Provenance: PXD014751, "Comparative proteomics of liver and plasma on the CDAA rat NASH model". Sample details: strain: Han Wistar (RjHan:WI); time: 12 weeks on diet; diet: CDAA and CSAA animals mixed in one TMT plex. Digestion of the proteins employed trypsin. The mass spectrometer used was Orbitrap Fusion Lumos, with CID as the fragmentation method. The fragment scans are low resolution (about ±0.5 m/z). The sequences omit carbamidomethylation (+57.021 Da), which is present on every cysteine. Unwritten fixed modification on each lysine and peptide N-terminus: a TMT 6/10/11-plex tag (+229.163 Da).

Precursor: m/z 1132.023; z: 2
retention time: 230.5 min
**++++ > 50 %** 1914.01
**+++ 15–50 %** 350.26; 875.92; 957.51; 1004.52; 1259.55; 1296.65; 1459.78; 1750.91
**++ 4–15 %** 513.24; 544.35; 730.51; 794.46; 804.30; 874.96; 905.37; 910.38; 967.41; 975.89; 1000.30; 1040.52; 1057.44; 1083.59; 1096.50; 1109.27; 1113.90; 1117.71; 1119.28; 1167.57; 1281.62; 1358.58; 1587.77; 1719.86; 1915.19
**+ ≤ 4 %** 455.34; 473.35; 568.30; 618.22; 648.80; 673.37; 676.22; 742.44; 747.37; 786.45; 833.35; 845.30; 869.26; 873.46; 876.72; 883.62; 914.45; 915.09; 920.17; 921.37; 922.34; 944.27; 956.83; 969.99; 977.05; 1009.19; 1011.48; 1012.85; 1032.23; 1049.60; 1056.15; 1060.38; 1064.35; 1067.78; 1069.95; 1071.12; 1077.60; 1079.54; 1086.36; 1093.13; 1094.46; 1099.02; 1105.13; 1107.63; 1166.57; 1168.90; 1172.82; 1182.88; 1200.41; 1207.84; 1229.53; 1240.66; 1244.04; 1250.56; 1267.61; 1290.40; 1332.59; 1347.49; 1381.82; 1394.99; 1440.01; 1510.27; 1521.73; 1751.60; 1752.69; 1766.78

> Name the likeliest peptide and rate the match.
DAGAPTYVYEYQYYPSF
ID confidence: 99%

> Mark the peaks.
350.26 = y3 +PSF; 513.24 = y4 +Y; 676.22 = y5 +Y; 804.30 = y6 +Q; 967.41 = y7 +Y; 1096.50 = y8 +E; 1259.55 = y9 +Y; 1358.58 = y10 +V; 1521.73 = y11 +Y; 1719.86 = y13 +PT; 473.35 = b3 +DAG; 544.35 = b4 +A; 742.44 = b6 +PT; 905.37 = b7 +Y; 1004.52 = b8 +V; 1167.57 = b9 +Y; 1296.65 = b10 +E; 1459.78 = b11 +Y; 1587.77 = b12 +Q; 1750.91 = b13 +Y; 1914.01 = b14 +Y; 786.45 = y6-H2O; 1079.54 = y8-NH3; 455.34 = b3-H2O; 1915.19 = b14 isotope